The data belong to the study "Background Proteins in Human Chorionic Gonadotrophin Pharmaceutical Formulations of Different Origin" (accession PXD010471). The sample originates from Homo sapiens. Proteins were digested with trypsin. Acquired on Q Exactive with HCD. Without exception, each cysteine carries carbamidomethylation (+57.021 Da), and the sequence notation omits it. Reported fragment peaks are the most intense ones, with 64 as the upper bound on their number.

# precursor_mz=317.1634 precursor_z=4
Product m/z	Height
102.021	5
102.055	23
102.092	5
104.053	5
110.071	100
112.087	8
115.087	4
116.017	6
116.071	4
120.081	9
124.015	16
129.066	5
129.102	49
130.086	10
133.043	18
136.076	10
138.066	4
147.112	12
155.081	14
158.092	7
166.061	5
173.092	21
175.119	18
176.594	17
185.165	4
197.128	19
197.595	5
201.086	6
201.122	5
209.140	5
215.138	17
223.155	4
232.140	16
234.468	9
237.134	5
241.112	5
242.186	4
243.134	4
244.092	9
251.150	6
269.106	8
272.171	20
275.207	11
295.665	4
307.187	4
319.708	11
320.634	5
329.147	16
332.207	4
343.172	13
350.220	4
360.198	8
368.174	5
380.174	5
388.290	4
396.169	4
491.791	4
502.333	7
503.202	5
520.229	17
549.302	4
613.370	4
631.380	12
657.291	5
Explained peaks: y1 (175.119), y2 (232.140), y3 (360.198), y4 (520.229), y5 (657.291), y5 2+ (329.147), y1-NH3 (158.092), y3-NH3 (343.172), y4-NH3 (503.202), y5-NH3 2+ (320.634), b3-NH3 (380.174), internal HVL (350.220), internal MHV (368.174), immonium M (104.053), immonium H (110.071), immonium R-NH3 (112.087), immonium C(cam) (133.043)
Possible identities:
1. KMHVLHCQGR (near certain, 99%)
Monoisotopic mass: 1264.6281 Da | Precursor error: -2.9 ppm | Explained intensity: 37% | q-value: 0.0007 | Organism: Homo sapiens | Termini: one end was not made by the enzyme | Residues the ladder does not order: K1-L5